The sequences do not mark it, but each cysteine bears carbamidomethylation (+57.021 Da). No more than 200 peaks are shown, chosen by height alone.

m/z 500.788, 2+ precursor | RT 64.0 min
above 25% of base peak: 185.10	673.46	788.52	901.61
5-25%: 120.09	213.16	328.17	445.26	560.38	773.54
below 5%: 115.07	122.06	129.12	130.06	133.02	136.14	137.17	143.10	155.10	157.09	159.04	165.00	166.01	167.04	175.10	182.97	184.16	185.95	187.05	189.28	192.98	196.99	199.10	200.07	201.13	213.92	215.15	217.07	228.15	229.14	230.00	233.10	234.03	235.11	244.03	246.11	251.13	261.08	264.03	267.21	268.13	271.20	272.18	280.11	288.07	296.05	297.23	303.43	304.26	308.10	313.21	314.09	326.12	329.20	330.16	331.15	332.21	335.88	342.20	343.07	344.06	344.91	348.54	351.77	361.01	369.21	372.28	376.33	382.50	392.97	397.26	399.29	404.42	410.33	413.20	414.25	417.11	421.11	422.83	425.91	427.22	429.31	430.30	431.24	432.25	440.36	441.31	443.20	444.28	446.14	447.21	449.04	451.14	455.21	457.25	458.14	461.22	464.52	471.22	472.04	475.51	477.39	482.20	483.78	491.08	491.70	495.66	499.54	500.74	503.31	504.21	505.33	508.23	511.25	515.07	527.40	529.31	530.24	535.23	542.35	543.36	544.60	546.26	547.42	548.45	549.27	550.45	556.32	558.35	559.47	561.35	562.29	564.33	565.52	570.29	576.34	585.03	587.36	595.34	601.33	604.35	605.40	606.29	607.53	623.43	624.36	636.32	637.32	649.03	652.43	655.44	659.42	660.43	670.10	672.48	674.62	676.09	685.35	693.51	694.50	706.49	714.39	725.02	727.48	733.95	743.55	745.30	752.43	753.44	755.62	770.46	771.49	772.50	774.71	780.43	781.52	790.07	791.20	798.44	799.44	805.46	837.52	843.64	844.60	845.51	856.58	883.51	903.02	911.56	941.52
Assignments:
185.10: y1
332.21: y2
445.26: y3
560.38: y4
673.46: y5
788.52: y6
901.61: y7
213.16: b2
328.17: b3
770.46: y6-18
120.09: imm F
446.14: y3 13C
561.35: y4 13C
674.62: y5 13C
Proposed peptide: VLDLDLFR[Label:13C(6)15N(4)]
Confidence: 0.99
Chemical formula: C40[13C]6H75N7[15N]4O13
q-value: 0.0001
Source protein: Serine--tRNA ligase, cytoplasmic (SARS1, P49591)
Protein's organism: Homo sapiens
Measured neutral mass: 999.561 Da
Order not fixed by the main ion series: none

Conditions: The biological material was derived from Homo sapiens. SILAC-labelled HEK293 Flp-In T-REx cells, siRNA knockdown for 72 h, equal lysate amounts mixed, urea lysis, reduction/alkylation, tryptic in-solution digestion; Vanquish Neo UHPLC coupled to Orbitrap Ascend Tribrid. The sample: strain: HEK293 Flp-In T-REx; material: whole cell lysate; medium: SILAC DMEM high glucose with 10% dialyzed FBS; time: 72 h after siRNA transfection; silac mix: TRABD siRNA versus non-targeting siRNA. Protease for the digest: trypsin. The fragmentation method was HCD, and the measurements were made on Orbitrap Ascend. The fragment scans are low resolution (about ±0.5 m/z).